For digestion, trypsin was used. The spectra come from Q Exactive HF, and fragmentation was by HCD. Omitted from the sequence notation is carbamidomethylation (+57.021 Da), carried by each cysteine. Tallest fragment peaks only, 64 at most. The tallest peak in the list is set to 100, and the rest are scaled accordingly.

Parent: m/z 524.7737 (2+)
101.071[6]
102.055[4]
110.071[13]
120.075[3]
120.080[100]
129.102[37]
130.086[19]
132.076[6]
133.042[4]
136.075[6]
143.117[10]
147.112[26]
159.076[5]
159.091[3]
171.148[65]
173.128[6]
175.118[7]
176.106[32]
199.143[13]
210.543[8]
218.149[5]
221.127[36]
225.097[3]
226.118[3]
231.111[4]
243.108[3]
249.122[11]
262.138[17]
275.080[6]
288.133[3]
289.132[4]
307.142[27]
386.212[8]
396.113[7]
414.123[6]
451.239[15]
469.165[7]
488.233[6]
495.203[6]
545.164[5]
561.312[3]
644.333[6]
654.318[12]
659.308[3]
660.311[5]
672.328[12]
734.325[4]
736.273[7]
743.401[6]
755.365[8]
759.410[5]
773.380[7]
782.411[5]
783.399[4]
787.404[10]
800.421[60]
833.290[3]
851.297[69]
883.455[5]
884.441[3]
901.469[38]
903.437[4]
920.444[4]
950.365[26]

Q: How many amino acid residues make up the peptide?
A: Residues: 9.

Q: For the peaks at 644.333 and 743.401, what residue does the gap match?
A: They sit 99.068 apart, and that matches valine (V) (residue mass 99.068).

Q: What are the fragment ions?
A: 147.112 -> y1 | 262.138 -> y2 | 488.233 -> y4 | 644.333 -> y5 | 743.401 -> y6 | 800.421 -> y7 | 901.469 -> y8 | 451.239 -> y8 2+ | 249.122 -> b2 | 561.312 -> b5 | 787.404 -> b7 | 129.102 -> y1-H2O | 130.086 -> y1-NH3 | 782.411 -> y7-H2O | 783.399 -> y7-NH3 | 883.455 -> y8-H2O | 231.111 -> b2-H2O | 288.133 -> b3-H2O | 221.127 -> a2 | 759.410 -> a7 | 159.076 -> internal-TG | 102.055 -> imm. E | 120.080 -> imm. F

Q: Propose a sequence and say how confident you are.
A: FTGVRPEDK
Match probability: 99%